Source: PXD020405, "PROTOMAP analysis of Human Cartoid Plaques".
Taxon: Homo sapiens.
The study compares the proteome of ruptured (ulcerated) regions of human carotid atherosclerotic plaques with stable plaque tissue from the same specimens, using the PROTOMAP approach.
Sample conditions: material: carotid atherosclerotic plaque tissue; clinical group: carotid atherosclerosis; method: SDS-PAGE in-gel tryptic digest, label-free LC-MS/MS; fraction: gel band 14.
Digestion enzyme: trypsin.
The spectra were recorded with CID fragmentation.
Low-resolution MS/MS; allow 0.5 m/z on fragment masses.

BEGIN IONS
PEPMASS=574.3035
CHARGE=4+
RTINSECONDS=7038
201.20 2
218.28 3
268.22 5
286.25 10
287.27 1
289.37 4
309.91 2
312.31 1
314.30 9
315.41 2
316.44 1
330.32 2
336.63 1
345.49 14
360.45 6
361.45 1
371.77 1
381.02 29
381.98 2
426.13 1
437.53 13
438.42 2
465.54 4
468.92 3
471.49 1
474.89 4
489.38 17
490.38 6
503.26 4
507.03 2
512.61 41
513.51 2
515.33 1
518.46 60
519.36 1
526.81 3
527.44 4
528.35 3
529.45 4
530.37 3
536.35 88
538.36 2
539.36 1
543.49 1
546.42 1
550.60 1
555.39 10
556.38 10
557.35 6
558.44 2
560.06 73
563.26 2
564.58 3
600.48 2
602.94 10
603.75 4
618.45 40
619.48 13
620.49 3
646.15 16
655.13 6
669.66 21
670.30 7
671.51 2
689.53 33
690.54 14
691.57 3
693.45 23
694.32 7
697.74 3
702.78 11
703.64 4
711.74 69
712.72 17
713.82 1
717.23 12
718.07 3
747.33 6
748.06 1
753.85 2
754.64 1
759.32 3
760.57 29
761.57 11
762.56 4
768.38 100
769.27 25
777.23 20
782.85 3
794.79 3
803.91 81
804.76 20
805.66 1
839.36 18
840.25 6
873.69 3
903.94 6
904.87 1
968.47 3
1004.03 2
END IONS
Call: (cam)-VLEELHKAEDSLLAAEEAAAK (20%) or VLE(cam)ELHKAEDSLLAAEEAAAK (15%) or VLEE(cam)LHKAEDSLLAAEEAAAK (15%) or VLEELHKAED(cam)SLLAAEEAAAK (10%)
Fragment assignments (first sequence): 218.28 y_2, 289.37 y_3, 345.49 y_7 2+, 360.45 y_4, 361.45 y_4 isotope, 381.02 y_8 2+ or b_6-H2O 2+, 437.53 y_9 2+, 489.38 y_5, 490.38 y_5 isotope, 512.61 b_13 3+, 536.35 b_14 3+, 560.06 b_15 3+, 600.48 y_6-H2O, 618.45 y_6, 619.48 y_6 isotope, 646.15 b_11-H2O 2+ or b_17 3+, 655.13 b_11 2+, 669.66 b_18 3+, 689.53 y_7, 690.54 y_7 isotope, 693.45 b_19 3+, 702.78 b_12-H2O 2+, 711.74 b_12 2+, 760.57 y_8, 761.57 y_8 isotope, 768.38 b_13 2+, 803.91 b_14 2+, 839.36 b_15 2+, 873.69 y_9